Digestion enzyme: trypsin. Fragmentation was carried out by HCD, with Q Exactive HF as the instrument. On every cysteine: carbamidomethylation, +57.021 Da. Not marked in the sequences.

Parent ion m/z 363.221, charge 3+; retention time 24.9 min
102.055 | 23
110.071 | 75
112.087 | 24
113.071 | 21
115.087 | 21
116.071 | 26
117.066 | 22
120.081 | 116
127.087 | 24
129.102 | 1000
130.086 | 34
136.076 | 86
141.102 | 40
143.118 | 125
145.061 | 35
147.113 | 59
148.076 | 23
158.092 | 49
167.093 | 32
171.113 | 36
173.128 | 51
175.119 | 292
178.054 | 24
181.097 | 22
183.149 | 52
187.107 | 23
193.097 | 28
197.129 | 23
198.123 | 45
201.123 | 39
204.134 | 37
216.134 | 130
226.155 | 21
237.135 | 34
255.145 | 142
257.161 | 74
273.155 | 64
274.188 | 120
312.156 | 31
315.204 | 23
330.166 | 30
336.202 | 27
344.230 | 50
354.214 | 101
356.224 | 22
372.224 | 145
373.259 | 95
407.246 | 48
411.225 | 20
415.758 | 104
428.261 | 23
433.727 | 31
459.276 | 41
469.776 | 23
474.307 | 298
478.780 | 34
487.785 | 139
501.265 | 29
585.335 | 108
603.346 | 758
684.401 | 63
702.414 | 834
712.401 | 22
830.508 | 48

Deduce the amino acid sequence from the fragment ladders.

The 3+ precursor ion, m/z 363.221, has neutral mass 1086.641 Da.

Beginning at water plus a proton (19.018), read the y ions from the C-terminus:
y1 175.119: +156.101 = R
y2 274.188: +99.069 = V
y3 373.259: +99.071 = V
y4 474.307: +101.048 = T
y5 603.346: +129.039 = E
y6 702.414: +99.068 = V
y7 830.508: +128.094 = K
Between the last y ion and the whole peptide (MH+): 257.14 = a gap, perhaps E + K, or R + T

From these steps alone: [257.14 Da]KVETVVR.

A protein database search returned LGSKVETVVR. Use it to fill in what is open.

LGS weighs 257.138, for the gap of 257.14.
Whole peptide: calculated 1086.640 Da, measured 1086.641.

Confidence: high, 99%
Interpreted peaks: y1 +R 175.119 | y2 +V 274.188 | y3 +V 373.259 | y4 +T 474.307 | y5 +E 603.346 | y6 +V 702.414 | y7 +K 830.508 | y7(2+) 415.758 | y8(2+) +S 459.276 | y9(2+) +G 487.785 | b2 +LG 171.113 | y1-NH3 158.092 | y2-NH3 257.161 | y5-H2O 585.335 | y6-H2O 684.401 | y7-NH3(2+) 407.246 | y9-H2O(2+) 478.780 | a2 143.118 | int GS-CO 117.066 | int GS 145.061 | int TV-CO 173.128 | int SK-H2O 198.123 | int TV 201.123 | int SK 216.134 | int GSK-H2O 255.145 | int GSK 273.155 | int VET-H2O 312.156 | int SKV 315.204 | int VET 330.166 | int GSKV 372.224 | immonium E 102.055 | immonium R-NH3 112.087